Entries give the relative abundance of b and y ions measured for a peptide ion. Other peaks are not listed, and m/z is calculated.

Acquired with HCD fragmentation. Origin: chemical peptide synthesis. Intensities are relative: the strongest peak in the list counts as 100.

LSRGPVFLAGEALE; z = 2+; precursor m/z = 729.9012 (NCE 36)
148.060=55 "y1+"
201.123=2 "b2+"
261.145=58 "y2+"
357.224=17 "b3+"
379.221=20 "b7++"
414.246=11 "b4+"
435.763=22 "b8++"
471.282=11 "b9++"
499.793=12 "b10++"
511.299=3 "b5+"
564.314=5 "b11++"
599.833=1 "b12++"
610.367=39 "b6+"
757.436=85 "b7+"
870.520=68 "b8+"
941.557=53 "b9+"
998.578=55 "b10+"
1127.621=100 "b11+"
1198.658=51 "b12+"
1258.679=1 "y12+"
1311.742=2 "b13+"

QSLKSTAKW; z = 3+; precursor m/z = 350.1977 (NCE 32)
205.097=57 "y1+"
296.658=7 "y5++"
333.192=100 "y2+"
360.706=20 "y6++"
404.229=76 "y3+"
422.748=13 "b8++"
460.764=7 "y8++"
505.277=24 "y4+"
592.309=49 "y5+"
720.404=11 "y6+"

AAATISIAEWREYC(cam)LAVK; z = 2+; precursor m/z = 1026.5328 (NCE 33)
143.081=43 "b2+"
147.113=78 "y1+"
214.119=46 "b3+"
246.181=70 "y2+"
315.166=100 "b4+"
317.218=51 "y3+"
428.250=23 "b5+"
430.302=20 "y4+"
515.282=16 "b6+"
590.333=18 "y5+"
612.813=6 "y9++"
628.366=6 "b7+"
650.338=4 "b12++"
677.335=4 "y10++"
699.404=5 "b8+"
712.853=6 "y11++"
731.870=5 "b13++"
753.396=13 "y6+"
811.885=10 "b14++"
812.911=17 "y13++"
868.427=6 "b15++"
869.453=8 "y14++"
882.439=5 "y7+"
919.977=11 "y15++"
953.480=4 "b17++"
955.496=12 "y16++"
1038.540=18 "y8+"
1170.627=8 "b11+"
1224.619=42 "y9+"
1299.669=15 "b12+"
1353.662=29 "y10+"
1424.699=70 "y11+"
1462.733=13 "b13+"
1537.783=29 "y12+"
1622.763=14 "b14+"
1624.815=83 "y13+"
1735.847=11 "b15+"
1737.899=14 "y14+"
1806.884=27 "b16+"
1838.947=8 "y15+"
1905.953=8 "b17+"

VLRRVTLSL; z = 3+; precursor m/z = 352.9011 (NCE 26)
132.102=28 "y1+"
219.134=7 "y2+"
263.185=3 "b4++"
363.243=22 "b6++"
419.785=28 "b7++"
463.301=100 "b8++"
725.478=1 "b6+"

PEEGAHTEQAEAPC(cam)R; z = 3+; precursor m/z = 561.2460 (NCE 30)
175.119=10 "y1+"
216.605=11 "y3++"
227.103=52 "b2+"
252.123=5 "y4++"
311.135=23 "b6++"
356.145=12 "b3+"
361.659=20 "b7++"
416.193=9 "y7++"
426.180=38 "b8++"
432.202=55 "y3+"
484.204=5 "b5+"
490.209=55 "b9++"
503.239=56 "y4+"
525.728=39 "b10++"
531.238=9 "y9++"
590.249=28 "b11++"
599.767=11 "y10++"
621.263=20 "b6+"
625.768=15 "b12++"
632.282=63 "y5+"
663.796=32 "y12++"
703.319=57 "y6+"
722.310=6 "b7+"
728.318=100 "y13++"
792.839=97 "y14++"
831.378=37 "y7+"
851.353=8 "b8+"
960.420=17 "y8+"
979.412=6 "b9+"
1050.449=6 "b10+"
1061.468=11 "y9+"

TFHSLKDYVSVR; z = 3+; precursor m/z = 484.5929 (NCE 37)
175.119=47 "y1+"
249.123=4 "b2+"
274.187=10 "y2+"
361.219=100 "y3+"
386.182=20 "b3+"
415.214=3 "b7++"
433.740=9 "y7++"
460.288=70 "y4+"
473.214=9 "b4+"
490.282=2 "y8++"
533.798=3 "y9++"
586.298=3 "b5+"
602.328=14 "y10++"
623.351=68 "y5+"
714.393=2 "b6+"
738.378=57 "y6+"
829.420=3 "b7+"
866.473=19 "y7+"
979.557=15 "y8+"
1066.589=22 "y9+"

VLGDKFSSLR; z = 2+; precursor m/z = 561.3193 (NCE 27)
175.119=8 "y1+"
213.160=30 "b2+"
270.181=5 "b3+"
288.203=1 "y2+"
369.219=7 "y6++"
375.235=4 "y3+"
385.208=10 "b4+"
426.732=5 "y7++"
455.243=83 "y8++"
462.267=17 "y4+"
511.785=100 "y9++"
513.303=4 "b5+"
609.336=39 "y5+"
660.372=5 "b6+"
737.430=19 "y6+"
747.404=1 "b7+"
834.436=1 "b8+"
852.457=8 "y7+"
909.479=71 "y8+"
947.520=2 "b9+"
1022.563=5 "y9+"

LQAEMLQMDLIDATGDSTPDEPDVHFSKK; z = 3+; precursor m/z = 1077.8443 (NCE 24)
242.150=82 "b2+"
313.187=24 "b3+"
442.230=25 "b4+"
573.270=19 "b5+"
649.822=24 "y11++"
686.354=11 "b6+"
814.413=13 "b7+"
880.410=10 "y16++"
945.453=15 "b8+"
957.515=13 "y8+"
973.442=20 "y18++"
1060.480=24 "b9+"
1086.526=27 "y20++"
1086.558=27 "y9+"
1144.040=14 "y21++"
1209.560=38 "y22++"
1273.589=45 "y23++"
1298.638=21 "y11+"
1330.131=48 "y24++"
1395.652=32 "y25++"
1460.173=20 "y26++"
1486.717=12 "y13+"
1495.692=100 "y27++"